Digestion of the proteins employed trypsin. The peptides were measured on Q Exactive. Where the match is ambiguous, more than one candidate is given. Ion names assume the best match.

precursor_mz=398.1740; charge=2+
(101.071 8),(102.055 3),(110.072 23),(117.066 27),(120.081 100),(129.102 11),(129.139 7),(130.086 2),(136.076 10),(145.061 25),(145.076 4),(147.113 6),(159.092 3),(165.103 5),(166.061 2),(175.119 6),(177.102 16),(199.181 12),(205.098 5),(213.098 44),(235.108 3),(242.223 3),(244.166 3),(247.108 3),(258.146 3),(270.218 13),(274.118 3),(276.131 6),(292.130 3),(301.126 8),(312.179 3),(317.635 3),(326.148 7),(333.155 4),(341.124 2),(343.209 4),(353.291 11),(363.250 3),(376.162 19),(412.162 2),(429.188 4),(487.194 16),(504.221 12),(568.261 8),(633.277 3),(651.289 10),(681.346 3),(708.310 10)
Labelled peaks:
- immonium Q, 101.07
- immonium H, 110.07
- a(2), 117.07
- immonium F, 120.08
- immonium Y, 136.08
- b(2), 145.06
- internal-GF-CO, 177.10
- internal-GF, 205.10
- y(2), 213.10
- b(3)-H2O, 274.12
- b(3), 292.13
- y(5)-NH3++, 317.64
- y(5)++, 326.15
- internal-GFQ, 333.16
- y(3), 376.16
- internal-QYH, 429.19
- y(4)-NH3, 487.19
- y(4), 504.22
- y(5), 651.29
- y(6), 708.31
ID: SGFQYHG
P(correct): 98%
Mods: none | Matched intensity: 71%